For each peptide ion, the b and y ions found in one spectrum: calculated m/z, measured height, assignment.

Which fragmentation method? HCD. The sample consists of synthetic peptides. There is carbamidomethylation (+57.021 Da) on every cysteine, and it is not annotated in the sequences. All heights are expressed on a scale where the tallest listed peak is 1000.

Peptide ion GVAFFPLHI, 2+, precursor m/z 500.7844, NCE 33
269.161(1000) y2
479.298(990) y4
157.097(760) b2
626.366(680) y5
228.134(450) b3
844.472(310) y7
773.434(180) y6
382.245(90) y3
313.687(60) y5^2+
375.203(40) b4
132.102(30) y1
240.152(20) y4^2+
435.237(20) b8^2+
732.408(10) b7

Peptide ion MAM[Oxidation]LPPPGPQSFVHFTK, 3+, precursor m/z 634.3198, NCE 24
719.878(1000) y13^2+
350.120(230) b3
671.351(150) y12^2+
776.420(110) y14^2+
463.204(100) b4
622.825(60) y11^2+
545.788(40) y9^2+
203.085(30) b2
560.257(30) b5
849.937(30) y15^2+
865.457(30) y7
778.425(20) y6
811.384(20) b8
885.456(20) y16^2+
1244.642(20) y11
395.229(10) y3
532.288(10) y4
657.310(10) b6
1147.589(10) y10
1341.695(10) y12

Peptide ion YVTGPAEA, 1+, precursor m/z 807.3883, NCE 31
387.187(1000) y4
545.257(440) y6
444.209(420) y5
263.139(180) b2
219.098(140) y2
589.298(100) b6
290.135(80) y3

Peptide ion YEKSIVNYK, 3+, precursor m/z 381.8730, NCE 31
424.219(1000) y3
523.287(890) y4
310.176(830) y2
147.113(820) y1
723.404(560) y6
508.240(280) b4
636.372(180) y5
293.113(150) b2
621.324(150) b5
426.253(110) y7^2+
421.208(90) b3
262.147(40) y4^2+

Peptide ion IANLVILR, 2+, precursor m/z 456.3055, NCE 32
727.482(1000) y6
798.520(790) y7
500.355(580) y4
299.171(340) b3
401.287(340) y3
613.440(330) y5
185.128(310) b2
175.119(230) y1
288.203(90) y2
412.255(30) b4
624.408(10) b6

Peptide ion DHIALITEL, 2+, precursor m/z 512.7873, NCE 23
663.382(1000) b6
550.298(690) b5
764.430(530) b7
132.102(510) y1
893.473(460) b8
362.192(300) y3
261.145(200) y2
437.214(200) b4
382.719(110) b7^2+
366.177(90) b3
447.240(60) b8^2+
253.093(50) b2
332.195(40) b6^2+
475.276(40) y4

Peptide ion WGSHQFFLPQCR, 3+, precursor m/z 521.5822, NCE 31
560.261(1000) y4
280.634(260) y4^2+
673.345(120) y5
463.208(110) y3
890.394(110) b7
743.326(60) b6
820.413(60) y6
335.150(40) y2
967.482(40) y7
175.119(30) y1
596.258(30) b5
372.167(20) b6^2+
445.701(20) b7^2+
468.199(20) b4
688.830(20) y11^2+
1003.478(20) b8
1095.540(20) y8
337.176(10) y5^2+

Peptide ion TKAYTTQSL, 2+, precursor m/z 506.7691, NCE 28
219.134(1000) y2
132.102(530) y1
794.404(390) b7
464.250(310) b4
230.150(300) b2
881.436(220) b8
565.298(180) b5
666.346(180) b6
347.193(120) y3
441.222(120) b8^2+
301.187(90) b3
448.240(80) y4
549.288(80) y5
397.706(60) b7^2+
333.676(30) b6^2+
783.388(30) y7
712.351(20) y6
911.483(20) y8

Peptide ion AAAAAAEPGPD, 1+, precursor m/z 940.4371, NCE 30
385.172(1000) y4
231.098(270) y2
288.119(240) y3
356.193(190) b5
285.156(160) b4
427.230(150) b6
556.273(90) b7
656.289(80) y7
214.119(60) b3
514.214(50) y5
143.081(20) b2